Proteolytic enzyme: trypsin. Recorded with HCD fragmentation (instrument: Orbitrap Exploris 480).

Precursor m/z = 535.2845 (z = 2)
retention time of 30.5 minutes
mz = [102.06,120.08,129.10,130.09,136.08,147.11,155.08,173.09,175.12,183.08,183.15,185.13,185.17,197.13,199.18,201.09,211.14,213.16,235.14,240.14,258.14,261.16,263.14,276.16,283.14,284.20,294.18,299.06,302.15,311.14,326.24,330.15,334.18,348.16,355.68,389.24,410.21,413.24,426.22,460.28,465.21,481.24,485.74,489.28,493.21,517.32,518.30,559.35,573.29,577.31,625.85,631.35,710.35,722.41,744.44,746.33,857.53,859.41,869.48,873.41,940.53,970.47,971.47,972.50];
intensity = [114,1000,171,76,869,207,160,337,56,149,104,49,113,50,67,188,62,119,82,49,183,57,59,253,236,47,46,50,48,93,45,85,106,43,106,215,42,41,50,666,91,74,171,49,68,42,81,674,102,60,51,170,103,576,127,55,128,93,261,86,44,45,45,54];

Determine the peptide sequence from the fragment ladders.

The neutral mass of the precursor (m/z 535.2845, 2+) is 1068.554 Da.

y ladder from the C-terminus, baseline water + proton = 19.018:
y1 147.11: +128.09 = K
y2 276.16: +129.05 = E
y3 389.24: +113.08 = L/I
y4 460.28: +71.04 = A
y5 559.35: +99.07 = V
y6 722.41: +163.06 = Y
y7 869.48: +147.07 = F
Subtract the last y ion from the whole peptide (MH+): 200.08 = tentatively A + E, or C + P, order unknown

Take a proton (1.007) as the start and read the b series from the N-terminus:
b2 201.09: +200.08 = tentatively A + E, order unknown
b3 348.16: +147.07 = F

Combined: [200.08]FYVALEK. These steps give only the mass of each gap. Each L may be isoleucine.

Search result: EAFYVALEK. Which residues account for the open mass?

Gap 200.08 -> EA (200.080)
Whole peptide: calculated 1068.549 Da, measured 1068.554.

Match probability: 0.99
Identified fragments: 147.11 y1 | 276.16 y2 | 389.24 y3 | 460.28 y4 | 559.35 y5 | 722.41 y6 | 869.48 y7 | 201.09 b2 | 348.16 b3 | 129.10 y1-18 | 130.09 y1-17 | 258.14 y2-18 | 183.08 b2-18 | 330.15 b3-18 | 493.21 b4-18 | 102.06 a1 | 173.09 a2 | 185.13 internal-AL | 235.14 internal-YV-28 | 263.14 internal-YV | 283.14 internal-FY-28 | 284.20 internal-VAL | 311.14 internal-FY | 334.18 internal-YVA | 410.21 internal-FYV | 413.24 internal-VALE | 481.24 internal-AFYV | 120.08 immonium F | 136.08 immonium Y
Apparently also in the isolation window: IVILAAGIGSR (2+), giving 175.12 y1 | 213.16 b2 | 326.24 b3 | 489.28 y5 | 631.35 y7 | 744.44 y8 | 857.53 y9